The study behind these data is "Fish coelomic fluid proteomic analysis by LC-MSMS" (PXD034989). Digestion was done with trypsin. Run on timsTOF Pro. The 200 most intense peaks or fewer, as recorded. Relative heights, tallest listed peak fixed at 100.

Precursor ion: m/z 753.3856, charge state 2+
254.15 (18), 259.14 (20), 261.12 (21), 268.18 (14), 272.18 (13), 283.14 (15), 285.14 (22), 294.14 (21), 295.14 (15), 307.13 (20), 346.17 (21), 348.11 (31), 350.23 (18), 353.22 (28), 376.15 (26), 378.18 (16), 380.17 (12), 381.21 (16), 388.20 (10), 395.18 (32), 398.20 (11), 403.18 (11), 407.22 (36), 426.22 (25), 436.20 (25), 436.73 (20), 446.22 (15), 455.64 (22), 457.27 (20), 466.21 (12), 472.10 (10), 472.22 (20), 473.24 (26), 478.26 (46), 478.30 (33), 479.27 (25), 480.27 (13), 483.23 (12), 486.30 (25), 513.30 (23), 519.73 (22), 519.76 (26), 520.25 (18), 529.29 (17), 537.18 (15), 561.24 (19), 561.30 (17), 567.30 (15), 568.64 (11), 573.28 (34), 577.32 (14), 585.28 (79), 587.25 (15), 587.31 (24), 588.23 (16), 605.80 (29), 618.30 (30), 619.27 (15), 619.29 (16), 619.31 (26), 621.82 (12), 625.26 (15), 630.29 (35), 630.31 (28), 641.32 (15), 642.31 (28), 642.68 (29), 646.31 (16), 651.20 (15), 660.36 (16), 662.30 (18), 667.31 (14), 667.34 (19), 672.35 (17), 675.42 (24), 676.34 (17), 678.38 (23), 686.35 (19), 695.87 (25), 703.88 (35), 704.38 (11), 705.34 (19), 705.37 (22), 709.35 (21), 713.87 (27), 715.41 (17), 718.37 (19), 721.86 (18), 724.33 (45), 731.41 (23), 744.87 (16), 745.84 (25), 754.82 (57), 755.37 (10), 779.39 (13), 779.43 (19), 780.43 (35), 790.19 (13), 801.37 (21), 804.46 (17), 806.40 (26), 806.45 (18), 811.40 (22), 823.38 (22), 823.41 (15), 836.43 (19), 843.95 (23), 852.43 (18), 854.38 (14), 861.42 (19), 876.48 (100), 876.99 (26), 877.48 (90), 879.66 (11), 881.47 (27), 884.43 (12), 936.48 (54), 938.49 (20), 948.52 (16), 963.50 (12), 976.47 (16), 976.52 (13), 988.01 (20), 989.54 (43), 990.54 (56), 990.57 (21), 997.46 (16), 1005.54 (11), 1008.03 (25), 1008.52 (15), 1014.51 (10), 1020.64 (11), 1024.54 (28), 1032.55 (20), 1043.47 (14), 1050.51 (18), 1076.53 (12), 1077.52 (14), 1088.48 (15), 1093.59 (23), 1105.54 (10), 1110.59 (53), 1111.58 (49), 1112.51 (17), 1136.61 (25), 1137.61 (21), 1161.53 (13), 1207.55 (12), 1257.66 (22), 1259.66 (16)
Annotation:
  876.48 y8+
  877.48 y8+ iso1
  1110.59 y10+
  1111.58 y10+ iso1
  478.26 y4+
  407.22 y3+
  630.29 b5+
  479.27 y4+ iso1
  678.38 y6+
  1257.66 y11+
  709.35 b6-H2O+
  779.43 y7+
  378.18 b3-H2O+
  381.21 y7-H2O++
  744.87 p-NH3++
  480.27 y4+ iso2
  483.23 b4+
  1005.54 y9-H2O+
Suggested sequence: TFFSFPTTVAPYK [0.99]
PTMs: none
Chemical formula: C75H104N14O19
Calculated mass: 1504.7602 Da
Error: -2.4 ppm
Intensity explained: 18%